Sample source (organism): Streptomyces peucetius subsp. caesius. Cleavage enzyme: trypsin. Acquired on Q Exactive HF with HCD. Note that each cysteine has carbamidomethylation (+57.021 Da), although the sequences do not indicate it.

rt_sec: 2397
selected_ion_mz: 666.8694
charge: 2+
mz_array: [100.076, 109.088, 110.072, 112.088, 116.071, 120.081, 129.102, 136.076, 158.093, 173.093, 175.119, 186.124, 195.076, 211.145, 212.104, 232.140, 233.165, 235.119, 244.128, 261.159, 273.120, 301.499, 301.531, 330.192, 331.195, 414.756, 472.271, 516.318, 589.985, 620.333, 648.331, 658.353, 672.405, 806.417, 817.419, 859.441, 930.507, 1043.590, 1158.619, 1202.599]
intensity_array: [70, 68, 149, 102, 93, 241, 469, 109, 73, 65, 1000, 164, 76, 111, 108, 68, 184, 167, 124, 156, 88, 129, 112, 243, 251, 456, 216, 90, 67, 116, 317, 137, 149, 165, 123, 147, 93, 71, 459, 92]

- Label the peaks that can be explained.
  112.088: imm(R-NH3); 120.081: imm(F); 158.093: y1-NH3; 175.119: y1; 233.165: a2; 261.159: b2; 273.120: y2-NH3; 414.756: y7^2; 472.271: y8^2; 516.318: y4; 658.353: precursor-NH3^2; 672.405: y6; 817.419: b7; 930.507: b8; 1043.590: b9; 1158.619: b10

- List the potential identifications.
  LFEDRGVILDR
Assignment confidence: 0.99
Close rivals: none

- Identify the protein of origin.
  Inositol-3-phosphate synthase (OGH68_18540, A0ABY6I8E6), residues 202 to 212.

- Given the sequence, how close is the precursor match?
  Theoretical m/z = 666.8672, thus error = +3.4 ppm.

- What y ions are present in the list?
  y1, y4, y6, y7 and y8.

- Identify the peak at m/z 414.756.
  The peak at m/z 414.756 is assigned to y7^2, which represents the last 7 residues (RGVILDR), charge 2+.